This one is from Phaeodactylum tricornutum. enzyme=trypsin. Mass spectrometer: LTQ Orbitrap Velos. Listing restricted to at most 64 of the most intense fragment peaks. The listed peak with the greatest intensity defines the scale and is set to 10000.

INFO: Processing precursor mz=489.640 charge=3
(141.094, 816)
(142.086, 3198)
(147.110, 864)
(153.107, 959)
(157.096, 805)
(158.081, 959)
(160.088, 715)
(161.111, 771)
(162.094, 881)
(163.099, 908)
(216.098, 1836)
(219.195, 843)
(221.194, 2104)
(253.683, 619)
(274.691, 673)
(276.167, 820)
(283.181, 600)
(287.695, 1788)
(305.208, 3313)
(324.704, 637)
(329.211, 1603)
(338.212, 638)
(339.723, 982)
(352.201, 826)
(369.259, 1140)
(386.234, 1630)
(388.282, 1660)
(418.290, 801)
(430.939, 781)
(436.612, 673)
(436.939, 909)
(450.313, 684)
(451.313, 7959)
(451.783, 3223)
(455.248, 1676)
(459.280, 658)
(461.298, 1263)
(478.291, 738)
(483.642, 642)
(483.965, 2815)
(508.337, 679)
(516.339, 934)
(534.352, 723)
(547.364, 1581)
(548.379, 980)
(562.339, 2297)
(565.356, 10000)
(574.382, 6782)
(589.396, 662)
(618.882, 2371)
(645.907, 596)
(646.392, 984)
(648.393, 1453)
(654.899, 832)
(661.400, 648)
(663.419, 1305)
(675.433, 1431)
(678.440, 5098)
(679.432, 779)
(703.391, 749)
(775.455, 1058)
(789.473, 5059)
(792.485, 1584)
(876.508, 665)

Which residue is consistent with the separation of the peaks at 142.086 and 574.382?
The distance between the peaks is 432.296, which fits the residue mass of lysine (K) with an iTRAQ 8-plex tag, 432.300.

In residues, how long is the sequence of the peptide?
Residue count: 7.

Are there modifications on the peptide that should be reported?
Yes, list acetylation on the N-terminus, an iTRAQ 8-plex tag on K2 and an iTRAQ 8-plex tag on K7.

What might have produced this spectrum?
{"[Acetyl]-VK[iTRAQ8plex]TNLNK[iTRAQ8plex]": 0.99}

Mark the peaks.
451.313 is y1 | 565.356 is y2 | 283.181 is y2++ | 678.440 is y3 | 339.723 is y3++ | 792.485 is y4 | 663.419 is y6++ | 142.086 is b1 | 574.382 is b2 | 287.695 is b2++ | 675.433 is b3 | 338.212 is b3++ | 789.473 is b4 | 451.783 is b5++ | 775.455 is y4-NH3 | 876.508 is y5-NH3 | 654.899 is y6-NH3++ | 329.211 is b3-H2O++ | 386.234 is b4-H2O++ | 483.642 is prec-H2O+++ | 483.965 is prec-NH3+++ | 216.098 is int. TN | 516.339 is int. K[iTRAQ8plex]T-H2O | 534.352 is int. K[iTRAQ8plex]T | 648.393 is int. K[iTRAQ8plex]TN | 305.208 is intact tag